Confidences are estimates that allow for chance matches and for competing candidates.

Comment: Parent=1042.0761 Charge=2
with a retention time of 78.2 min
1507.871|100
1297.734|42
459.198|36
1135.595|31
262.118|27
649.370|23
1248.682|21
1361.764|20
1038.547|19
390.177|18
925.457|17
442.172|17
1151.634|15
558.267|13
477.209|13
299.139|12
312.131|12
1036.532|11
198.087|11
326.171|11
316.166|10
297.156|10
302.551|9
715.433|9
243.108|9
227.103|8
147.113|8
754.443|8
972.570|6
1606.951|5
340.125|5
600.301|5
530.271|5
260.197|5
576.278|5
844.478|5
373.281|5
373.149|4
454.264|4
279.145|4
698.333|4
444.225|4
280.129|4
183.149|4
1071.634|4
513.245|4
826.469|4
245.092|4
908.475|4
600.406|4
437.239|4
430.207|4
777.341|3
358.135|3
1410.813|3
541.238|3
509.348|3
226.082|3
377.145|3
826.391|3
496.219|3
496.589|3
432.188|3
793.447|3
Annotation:
- y13, 1507.87
- y11, 1297.73
- b4-H2O, 459.20
- b2, 262.12
- y11++, 649.37
- b3, 390.18
- b5-H2O, 558.27
- b4, 477.21
- int(PEV), 326.17
- y6, 715.43
- int(NQ), 243.11
- int(PE), 227.10
- y1, 147.11
- y13++, 754.44
- y8, 972.57
- y14, 1606.95
- y2, 260.20
- b5, 576.28
- y7, 844.48
- y3, 373.28
- b3-NH3, 373.15
- int(PEVK), 454.26
- int(PEVKED), 698.33
- y9, 1071.63
- y7-H2O, 826.47
- b2-NH3, 245.09
- y5, 600.41
- int(PLPE), 437.24
- y12, 1410.81
Candidate: FNQSVPLPEVKEDQVLIK
Confidence in the match: very high, 99%
Modifications: none | Chemical formula: C95H155N23O29 | Theoretical neutral mass: 2082.1361 Da | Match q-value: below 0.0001 | Protein match: Enoyl reductase (ER) domain-containing protein (KK1_048339, A0A151QM47) | Residues: 27-44 | Species: Cajanus cajan | Order not shown by the fragments: F1-N2, P8-E9, Q14-V15

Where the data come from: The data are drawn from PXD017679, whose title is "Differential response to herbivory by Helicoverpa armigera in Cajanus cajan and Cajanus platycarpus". Source organism: Cajanus cajan. The sample: material: leaf. Protease for the digest: trypsin. Analysis was carried out on Q Exactive HF.